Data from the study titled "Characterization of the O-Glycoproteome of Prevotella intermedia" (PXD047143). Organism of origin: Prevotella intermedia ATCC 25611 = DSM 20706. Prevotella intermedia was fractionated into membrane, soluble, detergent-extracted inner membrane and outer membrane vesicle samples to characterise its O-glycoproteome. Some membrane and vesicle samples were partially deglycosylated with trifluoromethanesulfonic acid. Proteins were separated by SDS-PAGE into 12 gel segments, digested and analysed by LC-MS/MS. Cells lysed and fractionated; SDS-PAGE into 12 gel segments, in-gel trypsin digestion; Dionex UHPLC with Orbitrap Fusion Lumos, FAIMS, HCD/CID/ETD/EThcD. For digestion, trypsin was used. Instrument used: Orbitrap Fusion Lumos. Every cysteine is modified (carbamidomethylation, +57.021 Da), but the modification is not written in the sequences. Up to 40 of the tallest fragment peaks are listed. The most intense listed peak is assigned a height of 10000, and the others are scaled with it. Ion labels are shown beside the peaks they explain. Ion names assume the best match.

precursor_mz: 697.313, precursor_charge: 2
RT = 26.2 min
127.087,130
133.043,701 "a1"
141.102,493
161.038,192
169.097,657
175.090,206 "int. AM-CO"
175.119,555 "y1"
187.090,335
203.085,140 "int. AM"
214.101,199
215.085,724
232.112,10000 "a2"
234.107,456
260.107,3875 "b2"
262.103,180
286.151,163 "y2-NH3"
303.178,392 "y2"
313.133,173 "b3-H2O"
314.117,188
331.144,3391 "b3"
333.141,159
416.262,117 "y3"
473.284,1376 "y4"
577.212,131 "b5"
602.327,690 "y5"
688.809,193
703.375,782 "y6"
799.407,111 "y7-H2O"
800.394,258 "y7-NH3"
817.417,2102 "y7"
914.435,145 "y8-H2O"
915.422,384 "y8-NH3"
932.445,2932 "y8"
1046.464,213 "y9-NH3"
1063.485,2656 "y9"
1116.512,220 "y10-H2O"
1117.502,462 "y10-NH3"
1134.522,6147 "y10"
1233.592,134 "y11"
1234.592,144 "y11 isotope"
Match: CVAMDNTEGLQR (prob. 99%)
Elemental formula: C54H92N18O21S2
Backbone bonds with an ion: 11 of 11
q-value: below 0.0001
Protein match: ATP synthase subunit beta (atpD, A0A0H5B424)
Location: 63-74
Observed mass: 1392.611 Da